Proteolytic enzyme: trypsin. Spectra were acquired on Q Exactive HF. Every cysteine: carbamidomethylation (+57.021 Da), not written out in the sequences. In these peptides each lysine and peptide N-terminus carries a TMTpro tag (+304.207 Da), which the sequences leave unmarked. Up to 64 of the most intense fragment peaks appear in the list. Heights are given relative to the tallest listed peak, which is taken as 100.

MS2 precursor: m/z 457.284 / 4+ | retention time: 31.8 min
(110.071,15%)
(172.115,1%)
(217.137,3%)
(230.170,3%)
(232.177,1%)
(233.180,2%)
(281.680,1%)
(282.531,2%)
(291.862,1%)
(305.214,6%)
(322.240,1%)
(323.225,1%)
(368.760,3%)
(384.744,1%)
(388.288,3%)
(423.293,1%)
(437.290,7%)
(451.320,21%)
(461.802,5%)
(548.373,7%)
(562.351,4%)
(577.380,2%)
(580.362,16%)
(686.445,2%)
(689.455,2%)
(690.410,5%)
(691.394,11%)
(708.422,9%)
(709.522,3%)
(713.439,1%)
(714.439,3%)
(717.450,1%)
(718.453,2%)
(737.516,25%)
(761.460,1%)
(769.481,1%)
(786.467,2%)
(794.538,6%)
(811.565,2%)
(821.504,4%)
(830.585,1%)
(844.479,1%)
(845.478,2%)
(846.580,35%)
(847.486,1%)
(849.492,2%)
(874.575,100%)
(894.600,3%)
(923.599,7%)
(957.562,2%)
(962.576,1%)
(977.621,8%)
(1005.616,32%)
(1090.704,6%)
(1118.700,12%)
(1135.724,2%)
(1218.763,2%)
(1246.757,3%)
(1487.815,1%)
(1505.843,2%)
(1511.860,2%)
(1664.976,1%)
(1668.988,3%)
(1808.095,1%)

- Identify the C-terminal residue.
  Lysine, symbol K.

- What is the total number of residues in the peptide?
  Length: 7 residues.

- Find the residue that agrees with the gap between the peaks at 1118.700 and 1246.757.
  The gap amounts to 128.057; the matching residue is glutamine (Q) at residue mass 128.059.

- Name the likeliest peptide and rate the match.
  1. KHMLQEK (99%)

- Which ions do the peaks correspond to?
  874.575 (b2+), 846.580 (a2+), 1005.616 (b3+), 737.516 (b1+), 451.320 (y1+), 580.362 (y2+), 110.071 (imm. H), 1118.700 (b4+), 691.394 (y3-NH3+), 708.422 (y3+), 977.621 (a3+), 1090.704 (a4+), 305.214 (whole tag), 690.410 (y3-H2O+), 821.504 (y4+), 562.351 (y2-H2O+), 709.522 (a1+), 1246.757 (b5+), 1218.763 (a5+), 281.680 (y2-H2O++)

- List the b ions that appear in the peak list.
  b1, b2, b3, b4 and b5.

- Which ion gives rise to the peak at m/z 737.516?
  m/z 737.516 is b1+: the first residue (K), charge 1+.

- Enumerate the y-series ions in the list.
  y1, y2, y3 and y4.

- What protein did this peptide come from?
  Tyrosine-protein phosphatase non-receptor type 23 (Ptpn23, O88902), residues 1296 to 1302.